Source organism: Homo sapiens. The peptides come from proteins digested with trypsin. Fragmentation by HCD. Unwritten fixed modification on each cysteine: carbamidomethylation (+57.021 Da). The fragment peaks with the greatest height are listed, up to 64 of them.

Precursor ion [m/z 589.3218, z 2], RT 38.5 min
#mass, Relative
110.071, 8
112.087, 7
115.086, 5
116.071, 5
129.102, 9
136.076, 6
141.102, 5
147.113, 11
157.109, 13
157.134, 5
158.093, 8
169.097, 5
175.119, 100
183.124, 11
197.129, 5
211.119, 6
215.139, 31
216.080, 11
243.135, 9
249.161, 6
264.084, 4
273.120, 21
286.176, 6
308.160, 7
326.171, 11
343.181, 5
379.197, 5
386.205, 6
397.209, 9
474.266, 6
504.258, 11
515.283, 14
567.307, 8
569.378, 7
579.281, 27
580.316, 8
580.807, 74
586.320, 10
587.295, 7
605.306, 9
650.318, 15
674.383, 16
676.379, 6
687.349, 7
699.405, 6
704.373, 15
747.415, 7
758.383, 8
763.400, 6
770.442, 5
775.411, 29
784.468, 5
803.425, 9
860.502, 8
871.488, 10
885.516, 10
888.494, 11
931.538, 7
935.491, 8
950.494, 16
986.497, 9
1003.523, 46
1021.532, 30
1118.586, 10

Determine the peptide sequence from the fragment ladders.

Precursor m/z 589.3218 at 2+ works out to 1176.629 Da neutral mass.

y series, read from the C-terminus, starting from water plus a proton (19.018):
y1 175.119: +156.101 = R
y? 474.266: +299.147 = maybe L/I + W; order not shown
y? 674.383: +200.117 = maybe L/I + S, or T + V; order not shown
y? 803.425: +129.042 = E
y? 950.494: +147.069 = F
y? 1021.532: +71.038 = A
End of the y ladder to MH+: 156.10 = R

b series, reading in from the N-terminus, initial value a proton (1.007):
b? 504.258: +503.251 = a gap that this step does not resolve
b? 605.306: +101.048 = T
b? 704.373: +99.067 = V
b? 775.411: +71.038 = A
b? 888.494: +113.083 = L/I
b? 1003.523: +115.029 = D
From the end of the b ladder to the whole peptide (MH+, less water): 156.10 = R

The match is the peptide RAFETVAIDR. Its calculated mass is 1176.625 Da. The masses do not tell L from I, so that choice is not read from the ladders.

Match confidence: high
Not ruled out: RAFETVALDR (very low)
Peak annotations (first sequence): 112.087 [immonium R-17], 157.109 [y1-18], 158.093 [y1-17], 175.119 [y1], 211.119 [b2-17], 273.120 [y2-17], 386.205 [y3-17], 474.266 [y4], 504.258 [b4], 580.316 [precursor-18^2], 580.807 [precursor-17^2], 587.295 [b5-18], 605.306 [b5], 674.383 [y6], 676.379 [a6], 687.349 [b6-17], 704.373 [b6], 747.415 [a7], 758.383 [b7-17], 775.411 [b7], 803.425 [y7], 860.502 [a8], 888.494 [b8], 950.494 [y8], 986.497 [b9-17], 1003.523 [b9], 1021.532 [y9]